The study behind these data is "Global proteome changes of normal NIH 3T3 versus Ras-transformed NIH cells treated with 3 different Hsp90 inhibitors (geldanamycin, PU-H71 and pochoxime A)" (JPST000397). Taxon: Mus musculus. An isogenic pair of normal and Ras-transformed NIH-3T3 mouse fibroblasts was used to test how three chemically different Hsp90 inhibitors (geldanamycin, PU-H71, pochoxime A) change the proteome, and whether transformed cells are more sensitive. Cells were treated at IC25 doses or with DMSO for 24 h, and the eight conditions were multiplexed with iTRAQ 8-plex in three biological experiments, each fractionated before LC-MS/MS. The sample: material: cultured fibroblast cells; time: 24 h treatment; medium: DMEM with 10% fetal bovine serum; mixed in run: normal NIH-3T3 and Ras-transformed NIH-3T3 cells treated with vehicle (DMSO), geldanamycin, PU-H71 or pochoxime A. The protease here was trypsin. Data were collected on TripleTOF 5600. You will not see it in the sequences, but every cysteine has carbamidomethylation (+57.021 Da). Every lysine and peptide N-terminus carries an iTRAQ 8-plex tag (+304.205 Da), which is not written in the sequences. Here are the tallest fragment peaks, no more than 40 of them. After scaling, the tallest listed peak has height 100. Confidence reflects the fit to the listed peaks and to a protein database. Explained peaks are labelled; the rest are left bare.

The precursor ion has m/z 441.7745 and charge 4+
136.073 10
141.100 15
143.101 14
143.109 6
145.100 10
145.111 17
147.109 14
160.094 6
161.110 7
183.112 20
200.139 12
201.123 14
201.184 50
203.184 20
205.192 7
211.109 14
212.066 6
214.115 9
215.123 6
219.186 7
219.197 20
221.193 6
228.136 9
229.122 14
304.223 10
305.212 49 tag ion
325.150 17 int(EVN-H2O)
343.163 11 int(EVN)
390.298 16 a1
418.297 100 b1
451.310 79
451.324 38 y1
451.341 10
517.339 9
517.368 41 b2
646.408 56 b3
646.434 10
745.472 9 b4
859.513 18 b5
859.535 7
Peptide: LVEVNLNNIK
Reliability: 0.99
PTMs: only the fixed ones
Elemental formula: C65[13C]14H138N20[15N]2O22
Theoretical neutral mass: 1763.0766 Da
Precursor mass error: -4.4 ppm
Intensity explained: 45%
Cleavages seen: 6 of 9
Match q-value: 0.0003
Organism: Mus musculus